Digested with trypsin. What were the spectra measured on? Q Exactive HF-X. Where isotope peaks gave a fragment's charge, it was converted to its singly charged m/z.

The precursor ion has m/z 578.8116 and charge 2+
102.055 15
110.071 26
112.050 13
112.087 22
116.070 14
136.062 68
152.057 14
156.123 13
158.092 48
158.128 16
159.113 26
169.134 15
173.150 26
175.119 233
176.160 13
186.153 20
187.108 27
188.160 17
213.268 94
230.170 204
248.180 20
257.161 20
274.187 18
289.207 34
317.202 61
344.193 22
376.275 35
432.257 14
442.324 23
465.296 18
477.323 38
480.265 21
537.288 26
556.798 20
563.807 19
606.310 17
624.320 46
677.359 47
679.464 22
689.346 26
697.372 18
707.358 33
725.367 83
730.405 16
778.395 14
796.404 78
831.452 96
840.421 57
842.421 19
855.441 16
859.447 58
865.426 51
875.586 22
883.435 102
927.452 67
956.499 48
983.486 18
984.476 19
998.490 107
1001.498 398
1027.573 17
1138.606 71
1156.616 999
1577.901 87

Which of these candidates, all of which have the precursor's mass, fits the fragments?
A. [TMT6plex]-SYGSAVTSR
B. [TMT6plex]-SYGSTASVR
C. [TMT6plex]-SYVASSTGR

Answer: B
Matched fragment ions of the b and y series: 7 for A, 12 for B and 5 for C.

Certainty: high
Peak identities: 175.119 is y1; 274.187 is y2; 432.257 is y4; 677.359 is y7; 840.421 is y8; 317.202 is b1; 480.265 is b2; 537.288 is b3; 624.320 is b4; 725.367 is b5; 796.404 is b6; 883.435 is b7; 158.092 is y1-17; 257.161 is y2-17; 344.193 is y3-17; 606.310 is b4-18; 707.358 is b5-18; 778.395 is b6-18; 865.426 is b7-18; 289.207 is a1; 697.372 is a5; 855.441 is a7; 1156.616 is prec; 112.087 is Imm-R-17; 230.170 is whole tag